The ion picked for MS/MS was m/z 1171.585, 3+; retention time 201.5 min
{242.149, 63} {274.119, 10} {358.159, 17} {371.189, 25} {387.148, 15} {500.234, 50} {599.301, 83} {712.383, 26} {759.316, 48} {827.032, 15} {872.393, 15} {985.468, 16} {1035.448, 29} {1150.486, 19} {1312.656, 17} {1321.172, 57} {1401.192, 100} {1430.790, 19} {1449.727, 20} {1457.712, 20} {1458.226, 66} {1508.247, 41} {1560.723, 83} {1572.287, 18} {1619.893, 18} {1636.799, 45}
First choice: LQEEVIC[Carbamidomethyl]PIC[Carbamidomethyl]LDILQKPVTIDC[Carbamidomethyl]GHNFC[Carbamidomethyl]LK
Match probability: 90%
Also possible: none
Molecular formula: C153H250N40O46S4
Calculated mass: 3511.7336 Da
Bond coverage: 9 of 28
From protein: E3 ubiquitin-protein ligase TRIM31 (TRIM31, Q9BZY9)
Organism: Homo sapiens
Residues the ladder does not order: L1-Q2, P8-K16, P17-I20, C22-K29
Peak annotations:
1401.19	y23++
1560.72	y13+
599.30	b5+
1458.23	y24++ isotope
242.15	b2+
1321.17	y22++
500.23	b4+
1035.45	y8+
712.38	b6+
371.19	b3+
1457.71	y24++
1150.49	y9+
1312.66	y22-NH3++
358.16	int(EEV)
387.15	int(QEE)
274.12	int(IC[Carbamidomethyl])

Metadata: Sample source (organism): Homo sapiens. The sample: strain: LoVo. The protein sample was treated with trypsin for digestion. Fragmentation method: HCD.